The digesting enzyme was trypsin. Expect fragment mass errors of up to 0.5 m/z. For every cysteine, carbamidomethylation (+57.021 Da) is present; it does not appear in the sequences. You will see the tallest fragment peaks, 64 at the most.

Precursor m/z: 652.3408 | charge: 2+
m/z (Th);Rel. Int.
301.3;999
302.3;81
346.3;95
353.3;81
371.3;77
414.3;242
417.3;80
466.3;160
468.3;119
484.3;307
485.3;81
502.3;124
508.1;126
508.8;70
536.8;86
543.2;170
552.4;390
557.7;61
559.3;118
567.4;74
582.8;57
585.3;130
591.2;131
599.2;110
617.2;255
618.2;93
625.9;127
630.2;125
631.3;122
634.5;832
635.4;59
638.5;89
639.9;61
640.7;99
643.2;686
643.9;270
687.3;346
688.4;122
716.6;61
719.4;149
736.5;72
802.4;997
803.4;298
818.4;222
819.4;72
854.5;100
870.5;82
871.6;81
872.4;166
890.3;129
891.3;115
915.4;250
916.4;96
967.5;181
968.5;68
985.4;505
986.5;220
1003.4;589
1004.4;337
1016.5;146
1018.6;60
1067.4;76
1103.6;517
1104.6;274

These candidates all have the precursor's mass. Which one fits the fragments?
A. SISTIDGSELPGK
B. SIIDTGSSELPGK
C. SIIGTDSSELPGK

A fits best. How many b and y ions match? 15 for A, 8 for B and 9 for C.

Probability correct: 99%
Marked peaks:
- y3, 301.3
- y8, 802.4
- parent-H2O++, 643.2
- b10, 1003.4
- y11, 1103.6
- b10-H2O, 985.4
- y11++, 552.4
- y7, 687.3
- b10 M+1, 1004.4
- b5-H2O, 484.3
- y8 M+1, 803.4
- y11 M+1, 1104.6
- b6, 617.2
- y9, 915.4
- y4, 414.3
- b10-H2O M+1, 986.5
- y5, 543.2
- b9-H2O, 872.4
- y10, 1016.5
- b9, 890.3
- y6, 630.2
- b5, 502.3
- y7 M+1, 688.4
- b6-H2O, 599.2
- y9 M+1, 916.4
- b6 M+1, 618.2
- b5-H2O M+1, 485.3
- b4-H2O, 371.3
- y10++, 508.8